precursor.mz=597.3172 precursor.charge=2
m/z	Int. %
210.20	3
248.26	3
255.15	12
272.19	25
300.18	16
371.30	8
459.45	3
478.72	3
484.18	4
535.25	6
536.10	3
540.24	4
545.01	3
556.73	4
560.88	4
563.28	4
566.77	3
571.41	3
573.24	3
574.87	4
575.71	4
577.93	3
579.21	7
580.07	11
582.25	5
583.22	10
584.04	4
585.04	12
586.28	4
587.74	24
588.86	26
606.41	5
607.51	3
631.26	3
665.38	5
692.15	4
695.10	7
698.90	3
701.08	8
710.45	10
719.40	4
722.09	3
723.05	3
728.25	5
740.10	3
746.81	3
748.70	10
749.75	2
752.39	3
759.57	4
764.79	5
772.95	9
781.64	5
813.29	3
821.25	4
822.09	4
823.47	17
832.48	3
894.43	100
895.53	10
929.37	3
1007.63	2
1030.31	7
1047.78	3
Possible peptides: {"WIALM[+15.9949]SDLTK": "99%"}
Modified residues: oxidation on M5
Formula: C54H88N12O16S
Monoisotopic mass: 1192.6162 Da
Neutral mass: 1192.620 Da
What each peak is: 248.26 (y2), 563.28 (y5), 710.45 (y6), 823.47 (y7), 894.43 (y8), 1007.63 (y9), 300.18 (b2), 371.30 (b3), 631.26 (b5), 272.19 (a2), 895.53 (y8 iso1)

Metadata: Species listed for the study: Bathymodiolus thermophilus and Bathymodiolus azoricus. The proteins underwent trypsin digestion. Fragment tolerance: 0.5 m/z.